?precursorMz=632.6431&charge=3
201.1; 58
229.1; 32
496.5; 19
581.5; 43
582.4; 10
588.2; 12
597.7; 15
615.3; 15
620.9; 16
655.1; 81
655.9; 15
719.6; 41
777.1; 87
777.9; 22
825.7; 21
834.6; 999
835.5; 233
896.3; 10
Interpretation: DIDDEFGIIDGDIFRR (prob. 0.90)
Calculated monoisotopic mass: 1894.9061 Da; Precursor error: +0.7 ppm; Share of listed intensity explained: 78%; Backbone bonds with an ion: 5 of 15; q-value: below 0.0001; Observed mass: 1894.907 Da
Peak assignments: a2 at 201.1, b2 at 229.1, y10++ at 581.5, b5 at 588.2, y11++ at 655.1, y12++ at 719.6, y13++ at 777.1, y14++ at 834.6

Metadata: Species in the dataset: Bathymodiolus thermophilus and Bathymodiolus azoricus. Experimental condition: material: gill tissue. The proteins were cleaved with trypsin. MS2 resolution: low (0.5 m/z tolerance).